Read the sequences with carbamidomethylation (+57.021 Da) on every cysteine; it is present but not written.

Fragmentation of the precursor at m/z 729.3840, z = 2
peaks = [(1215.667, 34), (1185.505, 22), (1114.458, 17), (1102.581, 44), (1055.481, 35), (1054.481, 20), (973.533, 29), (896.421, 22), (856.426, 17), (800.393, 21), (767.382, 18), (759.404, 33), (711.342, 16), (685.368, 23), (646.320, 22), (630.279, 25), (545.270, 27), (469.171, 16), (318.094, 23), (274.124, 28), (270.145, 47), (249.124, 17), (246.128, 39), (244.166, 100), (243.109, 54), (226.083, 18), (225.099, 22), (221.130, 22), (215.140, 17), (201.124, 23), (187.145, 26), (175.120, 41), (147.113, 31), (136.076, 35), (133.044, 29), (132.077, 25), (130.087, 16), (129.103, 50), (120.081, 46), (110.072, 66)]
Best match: NQIETLLTPEGSR
Chance of being right: 99%
Other candidates: none found
PTMs: none
Formula: C61H104N18O23
Backbone bonds with an ion: 7 of 12
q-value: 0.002
Source protein: Collagen alpha-2(I) chain (COL1A2, P08123)
Species: Homo sapiens
Peak labels: 175.120 is y1, 545.270 is y5, 646.320 is y6, 759.404 is y7, 973.533 is y9, 1102.581 is y10, 1215.667 is y11, 243.109 is b2, 225.099 is b2-H2O, 226.083 is b2-NH3

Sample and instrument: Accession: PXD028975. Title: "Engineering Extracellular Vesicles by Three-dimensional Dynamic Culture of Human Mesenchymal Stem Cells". Material from Homo sapiens was analysed. Experimental condition: strain: primary bone marrow mesenchymal stem cells; material: extracellular vesicles from conditioned medium; treatment: 3D dynamic aggregate culture; medium: alpha-MEM with 10% EV-depleted fetal bovine serum; extract: PEG precipitation, S-trap digest, high pH reversed-phase fractionation. Digested with trypsin. Instrument of acquisition: Q Exactive HF.